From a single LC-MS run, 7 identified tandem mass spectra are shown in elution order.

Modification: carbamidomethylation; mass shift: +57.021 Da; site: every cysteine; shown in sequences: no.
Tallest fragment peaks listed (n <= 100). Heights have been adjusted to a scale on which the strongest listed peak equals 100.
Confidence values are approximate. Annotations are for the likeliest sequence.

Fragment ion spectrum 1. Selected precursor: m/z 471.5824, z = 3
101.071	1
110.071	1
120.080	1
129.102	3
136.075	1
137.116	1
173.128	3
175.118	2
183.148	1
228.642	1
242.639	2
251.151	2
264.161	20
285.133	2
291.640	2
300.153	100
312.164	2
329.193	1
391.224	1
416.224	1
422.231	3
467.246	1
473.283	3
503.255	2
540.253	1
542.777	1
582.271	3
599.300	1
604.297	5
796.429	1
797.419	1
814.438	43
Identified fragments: 175.118 y1 +R; 329.193 y3 +PG; 416.224 y4 +S; 503.255 y5 +S; 604.297 y6 +T; 814.438 y8 +PL; 242.639 b4^2+; 599.300 b5 +D; 300.153 b5^2+; 542.777 b10^2+; 312.164 y3-NH3; 796.429 y8-H2O; 797.419 y8-NH3; 467.246 b4-NH3; 582.271 b5-NH3; 291.640 b5-NH3^2+
Match: RRGNDPLTSSPGR
Conf.: 99%
Precursor mass error: -1.9 ppm
Intensity explained: 79%

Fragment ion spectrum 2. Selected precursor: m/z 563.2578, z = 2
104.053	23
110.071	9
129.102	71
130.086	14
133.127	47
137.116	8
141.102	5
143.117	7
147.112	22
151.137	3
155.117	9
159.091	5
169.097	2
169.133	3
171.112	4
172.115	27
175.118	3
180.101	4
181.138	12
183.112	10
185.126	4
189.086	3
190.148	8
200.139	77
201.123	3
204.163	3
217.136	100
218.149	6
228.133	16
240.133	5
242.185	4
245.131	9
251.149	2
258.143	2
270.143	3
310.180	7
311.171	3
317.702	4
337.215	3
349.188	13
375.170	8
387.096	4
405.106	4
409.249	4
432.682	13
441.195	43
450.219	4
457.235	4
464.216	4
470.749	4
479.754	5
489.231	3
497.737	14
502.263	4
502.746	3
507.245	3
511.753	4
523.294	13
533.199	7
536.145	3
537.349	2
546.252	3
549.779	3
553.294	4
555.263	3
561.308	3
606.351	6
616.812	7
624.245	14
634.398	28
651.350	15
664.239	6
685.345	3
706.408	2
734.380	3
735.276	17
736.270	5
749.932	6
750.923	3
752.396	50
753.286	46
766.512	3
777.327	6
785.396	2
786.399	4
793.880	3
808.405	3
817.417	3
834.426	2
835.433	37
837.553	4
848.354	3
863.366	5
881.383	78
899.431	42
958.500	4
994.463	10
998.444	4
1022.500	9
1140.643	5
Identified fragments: 147.112 y1 +K; 218.149 y2 +A; 349.188 y3 +M; 464.216 y4 +D; 624.245 y5 +C; 753.286 y6 +E; 881.383 y7 +K; 441.195 y7^2+; 994.463 y8 +I; 497.737 y8^2+; 245.131 b2 +MI; 502.263 b4 +KE; 777.327 b6 +CD; 129.102 y1-H2O; 130.086 y1-NH3; 200.139 y2-H2O; 201.123 y2-NH3; 735.276 y6-H2O; 863.366 y7-H2O; 432.682 y7-NH3^2+; 217.136 a2; 387.096 int(ECD-H2O); 405.106 int(ECD); 533.199 int(KECD); 536.145 int(ECDM); 104.053 Imm-M
Match: MIKECDMAK
Conf.: 99%
Precursor mass error: -1.6 ppm
Intensity explained: 52%

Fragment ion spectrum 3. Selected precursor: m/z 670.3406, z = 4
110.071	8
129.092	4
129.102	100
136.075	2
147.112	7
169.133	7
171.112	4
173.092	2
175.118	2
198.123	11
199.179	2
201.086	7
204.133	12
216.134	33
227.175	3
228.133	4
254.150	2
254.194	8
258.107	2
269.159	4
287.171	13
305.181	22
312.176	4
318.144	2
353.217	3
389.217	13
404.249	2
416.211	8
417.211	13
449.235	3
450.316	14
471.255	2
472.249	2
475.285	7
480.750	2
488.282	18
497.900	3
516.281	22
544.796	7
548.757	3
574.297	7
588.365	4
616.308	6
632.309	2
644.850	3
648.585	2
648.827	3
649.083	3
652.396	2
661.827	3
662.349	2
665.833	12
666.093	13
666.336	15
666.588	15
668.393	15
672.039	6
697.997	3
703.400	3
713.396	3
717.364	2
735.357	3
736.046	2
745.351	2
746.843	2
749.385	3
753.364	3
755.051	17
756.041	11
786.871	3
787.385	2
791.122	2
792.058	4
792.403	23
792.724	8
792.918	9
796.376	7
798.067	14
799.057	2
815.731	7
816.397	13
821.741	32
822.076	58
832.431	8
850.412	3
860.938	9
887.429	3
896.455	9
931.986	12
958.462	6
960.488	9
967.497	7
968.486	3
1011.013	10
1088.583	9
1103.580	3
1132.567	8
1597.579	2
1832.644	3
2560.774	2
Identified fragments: 147.112 y1 +K; 204.133 y2 +G; 305.181 y3 +T; 404.249 y4 +V; 475.285 y5 +A; 588.365 y6 +I; 703.400 y7 +D; 832.431 y8 +E; 960.488 y9 +Q; 480.750 y9^2+; 1088.583 y10 +K; 544.796 y10^2+; 644.850 y12^2+ +TV; 713.396 y13^2+ +H; 860.938 y16^2+ +HSA; 574.297 y16^3+; 896.455 y17^2+ +A; 931.986 y18^2+ +A; 967.497 y19^2+ +A; 1011.013 y20^2+ +S; 1103.580 y22^2+ +GQ; 736.046 y22^3+; 755.051 y23^3+ +G; 798.067 y24^3+ +E; 821.741 y25^3+ +A; 648.585 y26^4+ +K; 216.134 b2 +SK; 287.171 b3 +A; 416.211 b4 +E; 745.351 b8; 816.397 b9 +A; 887.429 b10 +A; 958.462 b11 +A; 497.900 b16^3+; 616.308 b19^3+ +VKQ; 735.357 b22^3+ +EDI; 792.058 b24^3+ +AV; 129.102 y1-H2O; 472.249 y9-NH3^2+; 198.123 b2-H2O; 269.159 b3-H2O; 786.871 b17-H2O^2+; 787.385 b17-NH3^2+; 665.833 prec-H2O^4+; 666.093 prec-NH3^4+; 171.112 int(AV); 173.092 int(AE-CO); 201.086 int(AE); 258.107 int(QE); 110.071 Imm-H; 822.076 y25^3+ 13C
Match: SKAEGGQSAAAHSAHTVKQEDIAVTGK
Conf.: 99%
Precursor mass error: -3.2 ppm
Intensity explained: 64%

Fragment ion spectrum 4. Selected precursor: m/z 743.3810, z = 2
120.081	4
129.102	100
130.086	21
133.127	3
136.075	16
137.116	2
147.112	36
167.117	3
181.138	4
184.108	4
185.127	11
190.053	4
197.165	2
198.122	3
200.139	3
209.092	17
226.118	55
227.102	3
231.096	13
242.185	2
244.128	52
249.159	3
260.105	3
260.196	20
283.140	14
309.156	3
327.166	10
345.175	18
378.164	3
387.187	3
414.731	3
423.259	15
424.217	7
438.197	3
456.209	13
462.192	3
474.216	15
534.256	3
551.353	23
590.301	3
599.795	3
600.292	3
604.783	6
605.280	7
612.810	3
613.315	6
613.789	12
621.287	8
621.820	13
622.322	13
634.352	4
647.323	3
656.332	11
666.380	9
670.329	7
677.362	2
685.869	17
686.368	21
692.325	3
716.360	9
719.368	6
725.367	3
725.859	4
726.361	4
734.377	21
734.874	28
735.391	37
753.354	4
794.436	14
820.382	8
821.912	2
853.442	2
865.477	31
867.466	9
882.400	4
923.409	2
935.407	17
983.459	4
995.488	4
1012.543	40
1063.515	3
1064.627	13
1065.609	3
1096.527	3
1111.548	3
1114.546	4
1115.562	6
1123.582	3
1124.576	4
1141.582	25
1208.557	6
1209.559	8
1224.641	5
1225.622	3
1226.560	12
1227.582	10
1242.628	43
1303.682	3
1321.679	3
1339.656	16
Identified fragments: 147.112 y1 +K; 260.196 y2 +I; 423.259 y3 +Y; 551.353 y4 +K; 666.380 y5 +D; 794.436 y6 +Q; 865.477 y7 +A; 1012.543 y8 +F; 1141.582 y9 +E; 1242.628 y10 +T; 621.820 y10^2+; 685.869 y11^2+ +K; 244.128 b2 +DK; 345.175 b3 +T; 474.216 b4 +E; 621.287 b5 +F; 692.325 b6 +A; 820.382 b7 +Q; 935.407 b8 +D; 1063.515 b9 +K; 1226.560 b10 +Y; 613.789 b10^2+; 1339.656 b11 +I; 670.329 b11^2+; 129.102 y1-H2O; 130.086 y1-NH3; 242.185 y2-H2O; 1123.582 y9-H2O; 1225.622 y10-NH3; 612.810 y10-H2O^2+; 613.315 y10-NH3^2+; 677.362 y11-NH3^2+; 226.118 b2-H2O; 227.102 b2-NH3; 327.166 b3-H2O; 456.209 b4-H2O; 1208.557 b10-H2O; 604.783 b10-H2O^2+; 605.280 b10-NH3^2+; 734.377 prec-H2O^2+; 734.874 prec-NH3^2+; 231.096 int(TE); 378.164 int(TEF); 120.081 Imm-F; 136.075 Imm-Y; 622.322 y10^2+ 13C; 686.368 y11^2+ 13C; 1124.576 y9-H2O 13C; 1209.559 b10-H2O 13C
Match: DKTEFAQDKYIK
Conf.: 99%
Precursor mass error: -2.5 ppm
Intensity explained: 75%

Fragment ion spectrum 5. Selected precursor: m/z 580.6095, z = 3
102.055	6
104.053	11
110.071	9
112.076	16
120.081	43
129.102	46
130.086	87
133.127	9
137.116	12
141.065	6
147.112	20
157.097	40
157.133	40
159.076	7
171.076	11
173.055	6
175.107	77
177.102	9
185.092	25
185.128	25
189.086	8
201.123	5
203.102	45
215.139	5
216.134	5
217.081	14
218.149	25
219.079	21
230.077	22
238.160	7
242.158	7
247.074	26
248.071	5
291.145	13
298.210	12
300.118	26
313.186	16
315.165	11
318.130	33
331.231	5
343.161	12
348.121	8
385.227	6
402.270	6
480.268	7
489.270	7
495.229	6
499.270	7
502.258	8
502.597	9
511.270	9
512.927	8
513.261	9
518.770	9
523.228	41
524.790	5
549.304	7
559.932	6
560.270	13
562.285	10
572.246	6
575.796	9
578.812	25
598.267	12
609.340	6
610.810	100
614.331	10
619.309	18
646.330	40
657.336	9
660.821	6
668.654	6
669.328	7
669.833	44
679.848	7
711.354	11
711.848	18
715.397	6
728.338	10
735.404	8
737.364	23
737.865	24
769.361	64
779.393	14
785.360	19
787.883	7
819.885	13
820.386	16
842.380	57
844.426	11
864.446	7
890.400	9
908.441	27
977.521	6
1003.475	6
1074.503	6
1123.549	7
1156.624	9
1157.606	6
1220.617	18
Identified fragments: 147.112 y1 +K; 218.149 y2 +A; 331.231 y3 +L; 402.270 y4 +A; 549.304 y5 +M(ox); 779.393 y7 +TE; 908.441 y8 +E; 518.770 y9^2+ +K; 562.285 y10^2+ +S; 1220.617 y11 +P; 610.810 y11^2+; 646.330 y12^2+ +A; 711.848 y13^2+ +M; 769.361 y14^2+ +D; 819.885 y15^2+ +T; 203.102 b2 +TT; 318.130 b3 +D; 129.102 y1-H2O; 130.086 y1-NH3; 201.123 y2-NH3; 715.397 y7-CH4SO; 1156.624 y11-CH4SO; 578.812 y11-CH4SO^2+; 614.331 y12-CH4SO^2+; 679.848 y13-CH4SO^2+; 737.364 y14-CH4SO^2+; 787.883 y15-CH4SO^2+; 185.092 b2-H2O; 300.118 b3-H2O; 523.228 b10-NH3^2+; 175.107 a2; 157.133 int(AL-CO); 185.128 int(AL); 189.086 int(TD-CO); 216.134 int(SK); 217.081 int(TD); 219.079 int(M(ox)A); 247.074 int(DM); 313.186 int(PSK); 348.121 int(TDM); 102.055 Imm-E; 104.053 Imm-M; 737.865 y14-CH4SO^2+ 13C; 820.386 y15^2+ 13C
Match: TTDMAPSKETEM(ox)ALAK
Conf.: 99%
Precursor mass error: -2.9 ppm
Intensity explained: 62%

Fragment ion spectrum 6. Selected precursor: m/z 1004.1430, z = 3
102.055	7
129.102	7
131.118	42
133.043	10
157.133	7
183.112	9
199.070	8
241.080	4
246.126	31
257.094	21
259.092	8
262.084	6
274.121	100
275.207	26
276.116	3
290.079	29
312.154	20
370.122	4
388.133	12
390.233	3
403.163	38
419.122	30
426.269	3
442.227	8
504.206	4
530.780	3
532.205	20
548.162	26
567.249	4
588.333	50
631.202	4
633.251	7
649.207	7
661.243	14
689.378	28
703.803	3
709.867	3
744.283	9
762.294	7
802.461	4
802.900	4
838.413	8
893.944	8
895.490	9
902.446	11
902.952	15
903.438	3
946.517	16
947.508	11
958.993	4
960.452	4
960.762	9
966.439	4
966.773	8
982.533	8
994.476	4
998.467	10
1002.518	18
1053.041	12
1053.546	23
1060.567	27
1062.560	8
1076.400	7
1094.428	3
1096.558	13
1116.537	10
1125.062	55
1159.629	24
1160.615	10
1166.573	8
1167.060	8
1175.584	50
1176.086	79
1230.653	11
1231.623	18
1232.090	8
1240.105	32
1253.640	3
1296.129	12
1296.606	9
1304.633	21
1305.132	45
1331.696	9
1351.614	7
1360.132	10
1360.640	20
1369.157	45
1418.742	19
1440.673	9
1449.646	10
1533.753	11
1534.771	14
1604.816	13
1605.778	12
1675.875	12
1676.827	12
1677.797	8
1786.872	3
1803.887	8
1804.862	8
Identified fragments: 275.207 y2 +KK; 390.233 y3 +D; 588.333 y5 +PT; 689.378 y6 +T; 802.461 y7 +I; 946.517 y9 +GS; 1060.567 y10 +N; 530.780 y10^2+; 1159.629 y11 +V; 1230.653 y12 +A; 1331.696 y13 +T; 1418.742 y14 +S; 709.867 y14^2+; 1533.753 y15 +D; 1604.816 y16 +A; 802.900 y16^2+; 1675.875 y17 +A; 838.413 y17^2+; 1803.887 y18 +Q; 902.446 y18^2+; 958.993 y19^2+ +I; 1002.518 y20^2+ +S; 1053.041 y21^2+ +T; 1096.558 y22^2+ +S; 1125.062 y23^2+ +G; 1175.584 y24^2+ +T; 1240.105 y25^2+ +E; 1304.633 y26^2+ +E; 1369.157 y27^2+ +E; 966.439 y28^3+ +C; 274.121 b2 +IC; 403.163 b3 +E; 532.205 b4 +E; 661.243 b5 +E; 762.294 b6 +T; 1094.428 b10; 129.102 y1-H2O; 1786.872 y18-NH3; 893.944 y18-NH3^2+; 1116.537 y23-NH3^2+; 1166.573 y24-H2O^2+; 1167.060 y24-NH3^2+; 1296.129 y26-NH3^2+; 1360.132 y27-H2O^2+; 1360.640 y27-NH3^2+; 1440.673 y28-NH3^2+; 744.283 b6-H2O; 1076.400 b10-H2O; 246.126 a2; 504.206 a4; 633.251 a5; 998.467 prec-NH3^3+; 241.080 int(EE-H2O); 259.092 int(EE); 262.084 int(CE-CO); 276.116 int(STS); 290.079 int(CE); 370.122 int(EEE-H2O); 388.133 int(EEE); 419.122 int(CEE); 442.227 int(PTDK); 548.162 int(CEEE); 102.055 Imm-E; 133.043 Imm-C(cam); 902.952 y18^2+ 13C; 966.773 y28^3+ 13C; 1053.546 y21^2+ 13C; 1176.086 y24^2+ 13C; 1305.132 y26^2+ 13C
Match: ICEEETGSTSIQAADSTAVNGSITPTDKK
Conf.: 99%
Precursor mass error: -0.4 ppm
Intensity explained: 80%

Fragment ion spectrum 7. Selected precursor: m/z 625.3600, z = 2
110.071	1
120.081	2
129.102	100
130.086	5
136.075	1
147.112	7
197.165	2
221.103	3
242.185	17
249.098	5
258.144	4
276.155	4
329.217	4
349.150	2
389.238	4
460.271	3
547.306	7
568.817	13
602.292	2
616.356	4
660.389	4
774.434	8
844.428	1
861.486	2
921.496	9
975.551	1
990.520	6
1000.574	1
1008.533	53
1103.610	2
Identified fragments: 147.112 y1 +K; 276.155 y2 +E; 389.238 y3 +L; 460.271 y4 +A; 547.306 y5 +S; 660.389 y6 +L; 774.434 y7 +N; 921.496 y8 +F; 1008.533 y9 +S; 568.817 y10^2+ +K; 242.185 b2 +LK; 329.217 b3 +S; 861.486 b8; 1103.610 b10 +LE; 129.102 y1-H2O; 130.086 y1-NH3; 258.144 y2-H2O; 990.520 y9-H2O; 616.356 prec-H2O^2+; 349.150 int(SFN); 120.081 Imm-F
Match: LKSFNLSALEK
Conf.: 99%
Precursor mass error: -1.9 ppm
Intensity explained: 94%

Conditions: The biological source of the sample is Homo sapiens. Sample conditions: extract: whole proteome; method: triplex SILAC (light/medium/heavy), basic reversed-phase fractionation, Q Exactive; silac mix: light lenalidomide 1 uM, medium lenalidomide 10 uM, heavy DMSO; fraction: 14. Enzyme used for proteolysis: trypsin. Fragmentation type: HCD.